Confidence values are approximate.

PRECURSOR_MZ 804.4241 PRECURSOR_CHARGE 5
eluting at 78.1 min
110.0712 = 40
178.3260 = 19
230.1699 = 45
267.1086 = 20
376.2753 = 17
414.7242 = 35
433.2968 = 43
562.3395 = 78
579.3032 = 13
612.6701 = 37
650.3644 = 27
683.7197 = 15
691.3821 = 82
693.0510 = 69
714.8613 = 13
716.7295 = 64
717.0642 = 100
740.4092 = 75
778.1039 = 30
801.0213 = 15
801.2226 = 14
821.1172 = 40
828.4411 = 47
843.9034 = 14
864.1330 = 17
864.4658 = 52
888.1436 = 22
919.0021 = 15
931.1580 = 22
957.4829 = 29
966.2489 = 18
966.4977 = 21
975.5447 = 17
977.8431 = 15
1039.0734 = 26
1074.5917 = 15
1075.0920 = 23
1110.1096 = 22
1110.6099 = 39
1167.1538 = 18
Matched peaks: y1 at 376.2753; y2 at 433.2968; y3 at 562.3395; y4 at 691.3821; y5 at 828.4411; y5^2 at 414.7242; y6 at 957.4829; y8^2 at 579.3032; y11^2 at 714.8613; y13^2 at 843.9034; b9^3 at 612.6701; b10^3 at 650.3644; b11^2 at 1039.0734; b11^3 at 693.0510; b12^2 at 1074.5917; b12^3 at 716.7295; b13^2 at 1110.1096; b13^3 at 740.4092; b14^3 at 778.1039; b15^3 at 821.1172; b16^3 at 864.1330; parent-NH3^5 at 801.0213; EH internal at 267.1086; imm H at 110.0712; cleaved tag at 230.1699; b12^3+i at 717.0642; parent-NH3^5+i at 801.2226; b16^3+i at 864.4658; b12^2+i at 1075.0920; b13^2+i at 1110.6099
Best candidate: [+229.1629]-K[+229.1629]QVEQEK[+229.1629]C[+45.9877]ELQAALEEAEASLEHEEGK[+229.1629] (about even) or [+229.1629]-K[+229.1629]QVEQEK[+229.1629]C[+45.9877]EIQAALEEAEASLEHEEGK[+229.1629] (about even)

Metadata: Source organism: Mus musculus. Recorded for this sample: strain: C57BL/6J; material: quadriceps muscle; extract: TiO2 phosphopeptide enrichment (acetyl-lysine flow-through); sex: female; mixed groups: young, aged, aged + Corylin, pooled reference. Digestion of the proteins employed trypsin. Recorded on Orbitrap Fusion Lumos.